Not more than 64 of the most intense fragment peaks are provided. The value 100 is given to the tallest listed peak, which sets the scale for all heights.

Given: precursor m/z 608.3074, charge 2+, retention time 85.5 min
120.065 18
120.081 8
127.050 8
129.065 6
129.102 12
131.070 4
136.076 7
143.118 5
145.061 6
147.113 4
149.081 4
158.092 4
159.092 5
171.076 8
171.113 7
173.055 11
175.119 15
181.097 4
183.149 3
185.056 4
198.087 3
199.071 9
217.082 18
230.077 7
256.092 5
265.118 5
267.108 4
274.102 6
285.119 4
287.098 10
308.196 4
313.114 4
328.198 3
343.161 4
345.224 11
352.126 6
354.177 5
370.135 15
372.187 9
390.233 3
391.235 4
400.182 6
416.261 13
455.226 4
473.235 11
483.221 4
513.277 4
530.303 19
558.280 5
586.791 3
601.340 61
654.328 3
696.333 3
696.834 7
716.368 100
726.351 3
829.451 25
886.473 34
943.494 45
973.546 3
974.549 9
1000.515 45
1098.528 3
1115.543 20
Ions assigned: y1 175.119, y3 345.224, y4 416.261, y5 530.303, y6 601.340, y7 716.368, y8 829.451, y9 886.473, y10 943.494, y11 1000.515, y1-NH3 158.092, y3-NH3 328.198, y5-NH3 513.277, b2-H2O 198.087, b2-NH3 199.071, b3-NH3 256.092, b4-NH3 313.114, b5-NH3 370.135, b6-NH3 483.221, int. AG 129.065, int. GL-CO 143.118, int. GL 171.113, int. GGLD 343.161
First choice: TNGGGLDANAGLR, 0.98
Elemental formula: C48H82N18O19; Monoisotopic mass: 1214.6004 Da; Precursor mass error: -0.1 ppm; Bond coverage: 10 of 12; Stretches of unproven order: T1-N2, G11-L12

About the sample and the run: The sample was taken from Marchantia polymorpha. The protein sample was treated with trypsin for digestion. Fragment spectra were generated by HCD and measured on Orbitrap Exploris 480.